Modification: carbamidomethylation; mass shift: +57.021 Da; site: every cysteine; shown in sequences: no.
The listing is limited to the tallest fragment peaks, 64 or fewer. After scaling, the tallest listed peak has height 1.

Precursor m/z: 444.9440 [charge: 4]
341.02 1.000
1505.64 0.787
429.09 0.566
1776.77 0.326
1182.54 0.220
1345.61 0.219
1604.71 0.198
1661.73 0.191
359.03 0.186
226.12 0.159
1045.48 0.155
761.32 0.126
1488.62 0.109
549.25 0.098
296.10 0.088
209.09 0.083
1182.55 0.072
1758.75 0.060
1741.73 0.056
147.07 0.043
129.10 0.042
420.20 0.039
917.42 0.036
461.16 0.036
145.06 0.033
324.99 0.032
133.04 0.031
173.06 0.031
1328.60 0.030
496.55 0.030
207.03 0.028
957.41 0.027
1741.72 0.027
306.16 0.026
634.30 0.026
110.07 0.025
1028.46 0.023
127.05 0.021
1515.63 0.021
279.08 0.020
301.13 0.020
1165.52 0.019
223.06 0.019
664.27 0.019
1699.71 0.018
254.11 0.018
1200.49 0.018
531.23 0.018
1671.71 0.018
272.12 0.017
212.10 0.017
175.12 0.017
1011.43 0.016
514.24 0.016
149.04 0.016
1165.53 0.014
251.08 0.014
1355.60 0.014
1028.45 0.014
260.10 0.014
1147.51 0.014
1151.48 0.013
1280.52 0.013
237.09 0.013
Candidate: DGVCYHQRPDENMR
Confidence in the match: 0.99
Chemical formula: C71H109N25O25S2; Mass error: +0.1 ppm; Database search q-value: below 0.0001; Neutral mass: 1775.747 Da
Annotation:
175.12,y1
306.16,y2
420.20,y3
549.25,y4
664.27,y5
761.32,y6
917.42,y7
1045.48,y8
1182.54,y9
1345.61,y10
1505.64,y11
1604.71,y12
1661.73,y13
173.06,b2
272.12,b3
531.23,y4-H2O
1028.46,y8-NH3
514.24,y8-H2O++
1165.52,y9-NH3
1328.60,y10-NH3
1488.62,y11-NH3
254.11,b3-H2O
145.06,a2
260.10,int VC
301.13,int YH
461.16,int CYH
110.07,imm(H)
133.04,imm(C(cam))

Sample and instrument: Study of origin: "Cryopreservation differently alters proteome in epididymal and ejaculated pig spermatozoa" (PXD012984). The sample was prepared from Sus scrofa domesticus. Sample details: material: spermatozoa. The protein sample was treated with trypsin for digestion. The instrument in this experiment was TripleTOF 5600.